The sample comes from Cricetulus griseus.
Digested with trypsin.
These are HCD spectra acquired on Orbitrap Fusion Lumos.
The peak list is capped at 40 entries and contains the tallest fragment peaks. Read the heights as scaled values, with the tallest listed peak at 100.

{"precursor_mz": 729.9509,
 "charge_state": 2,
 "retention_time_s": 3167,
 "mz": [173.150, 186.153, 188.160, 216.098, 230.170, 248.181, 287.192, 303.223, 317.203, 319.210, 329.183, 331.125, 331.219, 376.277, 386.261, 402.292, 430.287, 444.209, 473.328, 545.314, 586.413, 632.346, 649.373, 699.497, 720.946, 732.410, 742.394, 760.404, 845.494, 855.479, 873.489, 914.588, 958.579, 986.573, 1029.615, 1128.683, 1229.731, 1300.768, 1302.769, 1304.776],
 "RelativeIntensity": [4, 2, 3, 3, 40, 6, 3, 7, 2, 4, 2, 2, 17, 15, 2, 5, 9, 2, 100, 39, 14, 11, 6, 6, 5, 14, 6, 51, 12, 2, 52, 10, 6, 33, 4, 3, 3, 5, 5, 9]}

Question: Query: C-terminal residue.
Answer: Lysine, K.

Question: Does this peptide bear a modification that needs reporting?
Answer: Yes, a TMT 6/10/11-plex tag on the N-terminus and a TMT 6/10/11-plex tag on K9.

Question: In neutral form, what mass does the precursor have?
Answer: 1457.887 Da, i.e. (m/z − 1.00728) × 2.

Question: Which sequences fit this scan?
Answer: (tmt)-TVDSQLLPK(tmt)
Est. probability: 0.99
Close rivals: none in contention

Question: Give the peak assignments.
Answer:
376.28 → y1
473.33 → y2
586.41 → y3
699.50 → y4
914.59 → y6
1029.62 → y7
1128.68 → y8
331.22 → b1
430.29 → b2
545.31 → b3
632.35 → b4
760.40 → b5
873.49 → b6
986.57 → b7
742.39 → b5-H2O
855.48 → b6-H2O
303.22 → a1
402.29 → a2
732.41 → a5
845.49 → a6
958.58 → a7
720.95 → p-H2O^2
216.10 → int(SQ)
329.18 → int(SQL)
331.13 → int(DSQ)
444.21 → int(DSQL)
230.17 → tag ion

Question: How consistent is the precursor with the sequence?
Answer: The theoretical m/z is 729.9502, which gives an error of +0.9 ppm.

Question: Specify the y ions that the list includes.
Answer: y1, y2, y3, y4, y6, y7 and y8.

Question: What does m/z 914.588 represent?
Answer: The signal at m/z 914.588 is annotated y6: the last 6 residues (SQLLPK), charge 1+.